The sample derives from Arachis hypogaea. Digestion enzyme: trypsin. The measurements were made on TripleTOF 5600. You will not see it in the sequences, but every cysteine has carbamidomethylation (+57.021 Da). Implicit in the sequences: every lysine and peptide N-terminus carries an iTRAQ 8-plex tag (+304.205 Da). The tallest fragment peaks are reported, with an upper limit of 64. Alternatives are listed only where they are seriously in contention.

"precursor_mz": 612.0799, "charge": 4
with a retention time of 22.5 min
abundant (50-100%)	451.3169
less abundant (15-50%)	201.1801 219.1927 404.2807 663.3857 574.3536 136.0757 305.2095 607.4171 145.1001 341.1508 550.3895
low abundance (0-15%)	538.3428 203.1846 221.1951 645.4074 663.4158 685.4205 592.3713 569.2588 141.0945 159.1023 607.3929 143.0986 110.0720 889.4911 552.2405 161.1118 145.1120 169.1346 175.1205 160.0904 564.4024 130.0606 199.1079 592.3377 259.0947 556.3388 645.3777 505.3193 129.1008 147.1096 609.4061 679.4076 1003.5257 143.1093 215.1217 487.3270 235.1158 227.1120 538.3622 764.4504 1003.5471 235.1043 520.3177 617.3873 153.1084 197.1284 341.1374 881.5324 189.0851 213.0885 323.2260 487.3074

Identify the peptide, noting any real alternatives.
VTSAPENIDFETTEGVK - 99%

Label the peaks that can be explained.
m/z 305.2095: cleaved tag
m/z 404.2807: b1+
m/z 451.3169: y1+
m/z 487.3270: b2-H2O+
m/z 505.3193: b2+
m/z 550.3895: y2+
m/z 569.2588: PENID internal
m/z 574.3536: b3-H2O+
m/z 592.3713: b3+
m/z 607.4171: y3+
m/z 645.3777: b4-H2O+
m/z 663.3857: b4+
m/z 889.4911: b6+
m/z 1003.5257: b7+

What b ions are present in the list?
b1, b2, b3, b4, b6 and b7.

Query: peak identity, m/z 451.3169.
You are looking at y1+ at m/z 451.3169, which corresponds to the last residue (K), charge 1+.

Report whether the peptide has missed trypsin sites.
No.